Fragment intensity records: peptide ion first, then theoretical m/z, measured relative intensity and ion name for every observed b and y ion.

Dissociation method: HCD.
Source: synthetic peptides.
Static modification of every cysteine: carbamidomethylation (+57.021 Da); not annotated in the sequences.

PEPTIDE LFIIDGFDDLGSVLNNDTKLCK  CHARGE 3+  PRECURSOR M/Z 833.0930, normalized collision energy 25
#1 147.113 / 2 y1
#2 261.160 / 100 b2
#3 307.143 / 6 y2
#4 374.244 / 67 b3
#5 420.228 / 5 y3
#6 487.328 / 11 b4
#7 548.323 / 2 y4
#8 553.287 / 2 y9++
#9 602.355 / 8 b5
#10 649.370 / 4 y5
#11 659.376 / 2 b6
#12 674.848 / 3 y12++
#13 731.390 / 4 y13++
#14 788.904 / 7 y14++
#15 846.417 / 13 y15++
#16 878.440 / 2 y7
#17 919.951 / 8 y16++
#18 921.472 / 4 b8
#19 948.462 / 41 y17++
#20 992.483 / 5 y8
#21 1005.975 / 75 y18++
#22 1062.518 / 57 y19++
#23 1105.567 / 7 y9
#24 1119.060 / 32 y20++
#25 1192.594 / 3 y21++
#26 1348.689 / 4 y12
#27 1461.773 / 2 y13

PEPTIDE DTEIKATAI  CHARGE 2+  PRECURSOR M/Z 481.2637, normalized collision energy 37
#1 132.102 / 100 y1
#2 203.139 / 37 y2
#3 217.082 / 43 b2
#4 304.187 / 4 y3
#5 346.124 / 45 b3
#6 373.226 / 4 y7++
#7 375.224 / 2 y4
#8 459.209 / 12 b4
#9 503.319 / 42 y5
#10 616.403 / 24 y6
#11 658.341 / 16 b6
#12 745.445 / 10 y7
#13 759.388 / 9 b7
#14 830.425 / 5 b8

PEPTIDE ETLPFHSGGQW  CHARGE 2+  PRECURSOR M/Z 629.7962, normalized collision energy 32
#1 205.097 / 55 y1
#2 231.098 / 41 b2
#3 458.209 / 9 y8++
#4 514.751 / 2 y9++
#5 534.231 / 4 y5
#6 671.290 / 31 y6
#7 725.362 / 5 b6
#8 818.358 / 10 y7
#9 915.411 / 100 y8
#10 926.437 / 9 b9
#11 1028.495 / 16 y9
#12 1054.495 / 14 b10

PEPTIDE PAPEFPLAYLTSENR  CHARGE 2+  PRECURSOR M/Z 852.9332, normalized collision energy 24
#1 169.097 / 6 b2
#2 175.119 / 2 y1
#3 289.162 / 2 y2
#4 395.193 / 6 b4
#5 505.237 / 3 y4
#6 542.261 / 19 b5
#7 582.306 / 2 y10++
#8 606.284 / 4 y5
#9 655.841 / 8 y11++
#10 719.368 / 3 y6
#11 752.398 / 4 b7
#12 768.888 / 100 y13++
#13 804.407 / 13 y14++
#14 823.435 / 2 b8
#15 882.432 / 8 y7
#16 953.469 / 6 y8
#17 986.498 / 2 b9
#18 1066.553 / 2 y9
#19 1163.605 / 43 y10
#20 1310.674 / 9 y11
#21 1536.769 / 6 y13

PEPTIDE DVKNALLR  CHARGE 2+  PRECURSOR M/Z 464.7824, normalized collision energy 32
#1 175.119 / 11 y1
#2 215.103 / 5 b2
#3 288.203 / 4 y2
#4 343.198 / 1 b3
#5 357.735 / 47 y6++
#6 401.287 / 8 y3
#7 407.269 / 18 y7++
#8 457.241 / 2 b4
#9 472.324 / 26 y4
#10 528.278 / 1 b5
#11 586.367 / 100 y5
#12 641.362 / 1 b6
#13 714.462 / 46 y6
#14 754.446 / 1 b7
#15 813.531 / 1 y7

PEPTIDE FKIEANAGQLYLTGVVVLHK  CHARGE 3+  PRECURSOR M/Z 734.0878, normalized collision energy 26
#1 147.113 / 19 y1
#2 276.171 / 33 b2
#3 284.172 / 16 y2
#4 376.245 / 4 y7++
#5 389.255 / 6 b3
#6 397.256 / 8 y3
#7 426.769 / 20 y8++
#8 480.251 / 17 b9++
#9 483.311 / 7 y9++
#10 496.324 / 7 y4
#11 536.793 / 24 b10++
#12 564.842 / 13 y10++
#13 589.334 / 7 b5
#14 595.393 / 21 y5
#15 618.325 / 14 b11++
#16 674.867 / 6 b12++
#17 694.461 / 6 y6
#18 713.924 / 6 y13++
#19 725.390 / 54 b13++
#20 751.482 / 68 y7
#21 774.414 / 6 b7
#22 803.435 / 7 b15++
#23 831.436 / 7 b8
#24 852.530 / 100 y8
#25 906.504 / 21 y17++
#26 959.495 / 29 b9
#27 963.046 / 34 y18++
#28 965.614 / 47 y9
#29 1072.579 / 39 b10
#30 1128.678 / 36 y10
#31 1235.642 / 23 b11
#32 1348.726 / 6 b12

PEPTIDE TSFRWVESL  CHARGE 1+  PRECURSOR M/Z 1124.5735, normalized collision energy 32
#1 336.155 / 6 b3
#2 492.257 / 77 b4
#3 633.324 / 45 y5
#4 678.336 / 18 b5
#5 777.404 / 20 b6
#6 906.447 / 100 b7
#7 936.494 / 14 y7
#8 993.479 / 27 b8
#9 1023.526 / 6 y8

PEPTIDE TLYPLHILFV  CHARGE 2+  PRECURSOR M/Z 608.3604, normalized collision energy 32
#1 118.086 / 13 y1
#2 215.139 / 100 b2
#3 265.155 / 36 y2
#4 363.203 / 3 b6++
#5 378.202 / 5 b3
#6 419.745 / 5 b7++
#7 475.255 / 1 b4
#8 501.295 / 2 y8++
#9 588.339 / 1 b5
#10 628.382 / 17 y5
#11 725.398 / 11 b6
#12 741.466 / 3 y6
#13 838.519 / 48 y7
#14 951.566 / 16 b8
#15 1001.582 / 43 y8
#16 1098.635 / 4 b9

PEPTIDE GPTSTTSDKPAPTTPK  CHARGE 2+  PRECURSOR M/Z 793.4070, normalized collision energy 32
#1 147.113 / 16 y1
#2 155.081 / 23 b2
#3 244.166 / 100 y2
#4 256.129 / 23 b3
#5 343.161 / 7 b4
#6 345.213 / 16 y3
#7 444.209 / 5 b5
#8 543.314 / 41 y5
#9 571.806 / 9 y11++
#10 622.330 / 5 y12++
#11 665.846 / 16 y13++
#12 711.404 / 63 y7
#13 716.370 / 7 y14++
#14 747.316 / 11 b8
#15 764.896 / 6 y15++
#16 839.499 / 29 y8
#17 875.411 / 12 b9
#18 954.525 / 14 y9
#19 1041.557 / 40 y10
#20 1043.500 / 19 b11
#21 1142.605 / 42 y11
#22 1241.601 / 10 b13
#23 1243.653 / 24 y12
#24 1330.685 / 22 y13
#25 1342.649 / 28 b14
#26 1431.733 / 21 y14

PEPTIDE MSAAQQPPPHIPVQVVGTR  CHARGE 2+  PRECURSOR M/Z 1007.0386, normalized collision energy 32
#1 175.119 / 10 y1
#2 290.117 / 14 b3
#3 361.154 / 19 b4
#4 489.213 / 12 b5
#5 601.854 / 13 y11++
#6 617.271 / 13 b6
#7 650.380 / 42 y12++
#8 698.907 / 81 y13++
#9 855.505 / 84 y8
#10 1202.700 / 20 y11
#11 1299.753 / 50 y12
#12 1396.806 / 100 y13
#13 1524.865 / 8 y14

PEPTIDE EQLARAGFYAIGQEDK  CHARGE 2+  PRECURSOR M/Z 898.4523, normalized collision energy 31
#1 147.113 / 33 y1
#2 258.108 / 22 b2
#3 262.140 / 58 y2
#4 371.193 / 7 b3
#5 391.182 / 29 y3
#6 518.764 / 8 b9++
#7 519.241 / 10 y4
#8 554.283 / 14 b10++
#9 576.262 / 100 y5
#10 598.331 / 14 b5
#11 669.368 / 6 b6
#12 689.346 / 31 y6
#13 703.365 / 2 b13++
#14 713.360 / 7 y13++
#15 726.389 / 7 b7
#16 760.384 / 21 y7
#17 769.902 / 7 y14++
#18 825.400 / 8 b15++
#19 833.931 / 18 y15++
#20 873.458 / 23 b8
#21 923.447 / 12 y8
#22 1036.521 / 33 b9
#23 1070.515 / 3 y9
#24 1107.558 / 83 b10
#25 1127.537 / 8 y10
#26 1198.574 / 10 y11
#27 1220.642 / 76 b11
#28 1277.664 / 40 b12
#29 1354.675 / 6 y12
#30 1405.722 / 30 b13
#31 1425.712 / 6 y13
#32 1534.765 / 30 b14
#33 1538.796 / 7 y14
#34 1649.792 / 28 b15

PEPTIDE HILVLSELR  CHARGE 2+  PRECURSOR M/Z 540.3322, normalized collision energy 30
#1 175.119 / 4 y1
#2 251.150 / 48 b2
#3 288.203 / 12 y2
#4 364.234 / 8 b3
#5 417.246 / 1 y3
#6 463.303 / 5 b4
#7 504.278 / 5 y4
#8 576.387 / 2 b5
#9 617.362 / 11 y5
#10 663.419 / 1 b6
#11 716.430 / 20 y6
#12 792.461 / 2 b7
#13 829.514 / 100 y7
#14 905.545 / 1 b8
#15 942.598 / 21 y8

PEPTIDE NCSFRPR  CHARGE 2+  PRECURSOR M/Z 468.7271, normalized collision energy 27
#1 175.119 / 45 y1
#2 272.172 / 100 y2
#3 275.081 / 78 b2
#4 331.690 / 30 y5++
#5 362.113 / 10 b3
#6 411.706 / 62 y6++
#7 428.273 / 9 y3
#8 575.341 / 8 y4
#9 662.373 / 75 y5
#10 665.282 / 62 b5
#11 762.335 / 10 b6

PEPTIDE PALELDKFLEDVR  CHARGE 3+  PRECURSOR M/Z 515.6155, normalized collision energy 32
#1 169.097 / 39 b2
#2 175.119 / 10 y1
#3 274.187 / 100 y2
#4 282.181 / 10 b3
#5 384.219 / 2 b7++
#6 389.214 / 8 y3
#7 389.708 / 3 y6++
#8 411.224 / 14 b4
#9 453.756 / 7 y7++
#10 457.753 / 3 b8++
#11 511.269 / 3 y8++
#12 518.257 / 24 y4
#13 524.308 / 5 b5
#14 567.811 / 12 y9++
#15 631.341 / 40 y5
#16 632.333 / 23 y10++
#17 636.330 / 5 b11++
#18 639.335 / 10 b6
#19 688.875 / 28 y11++
#20 724.393 / 31 y12++
#21 767.430 / 6 b7
#22 778.409 / 34 y6
#23 906.504 / 7 y7
#24 914.498 / 3 b8
#25 1021.531 / 9 y8
#26 1134.615 / 7 y9
#27 1263.658 / 2 y10